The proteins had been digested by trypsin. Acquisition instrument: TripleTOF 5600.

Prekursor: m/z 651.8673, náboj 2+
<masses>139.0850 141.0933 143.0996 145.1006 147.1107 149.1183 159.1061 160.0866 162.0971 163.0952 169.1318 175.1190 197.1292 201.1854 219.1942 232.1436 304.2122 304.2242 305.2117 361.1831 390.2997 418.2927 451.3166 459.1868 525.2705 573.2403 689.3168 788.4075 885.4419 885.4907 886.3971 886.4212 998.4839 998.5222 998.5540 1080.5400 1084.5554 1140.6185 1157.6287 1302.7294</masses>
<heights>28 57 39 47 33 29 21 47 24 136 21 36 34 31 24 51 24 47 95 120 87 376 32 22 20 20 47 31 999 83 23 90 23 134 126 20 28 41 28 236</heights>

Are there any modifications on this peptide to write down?
Modified: yes (an iTRAQ 8-plex tag on the N-terminus).

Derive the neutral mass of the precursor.
1301.720 Da, the result of (m/z minus 1.00728) times 2.

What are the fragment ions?
169.1318 PV-CO internal; 175.1190 y1; 197.1292 PV internal; 232.1436 y2; 305.2117 cleaved tag; 361.1831 y3; 390.2997 a1; 418.2927 b1; 459.1868 y4-NH3; 525.2705 PVVND internal; 689.3168 y6; 885.4419 y8; 1302.7294 parent

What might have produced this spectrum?
[iTRAQ8plex]-IPVVNDEGR, confident

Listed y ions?
y1, y2, y3, y6 and y8.